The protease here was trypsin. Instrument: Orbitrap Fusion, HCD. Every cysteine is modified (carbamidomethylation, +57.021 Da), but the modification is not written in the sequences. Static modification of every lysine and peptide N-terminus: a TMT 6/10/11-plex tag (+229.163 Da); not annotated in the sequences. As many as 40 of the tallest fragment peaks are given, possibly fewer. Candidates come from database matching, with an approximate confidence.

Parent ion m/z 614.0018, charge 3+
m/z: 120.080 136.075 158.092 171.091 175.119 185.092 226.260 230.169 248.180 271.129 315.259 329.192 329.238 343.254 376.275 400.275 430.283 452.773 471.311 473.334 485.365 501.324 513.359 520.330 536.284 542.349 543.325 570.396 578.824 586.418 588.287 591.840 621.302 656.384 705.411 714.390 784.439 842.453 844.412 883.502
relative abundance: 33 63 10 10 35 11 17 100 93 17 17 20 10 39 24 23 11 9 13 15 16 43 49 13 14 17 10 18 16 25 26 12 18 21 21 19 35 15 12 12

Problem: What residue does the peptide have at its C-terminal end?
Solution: R = arginine.

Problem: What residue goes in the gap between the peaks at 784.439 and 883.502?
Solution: Spacing 99.063 -> valine (V), residue mass 99.068.

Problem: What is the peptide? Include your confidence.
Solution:
1) LPSEQVLQQPMNAR, 0.99

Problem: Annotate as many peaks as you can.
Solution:
175.119,y1
588.287,y5
844.412,y7
343.254,b1
656.384,b4
784.439,b5
883.502,b6
158.092,y1-NH3
315.259,a1
230.169,cleaved tag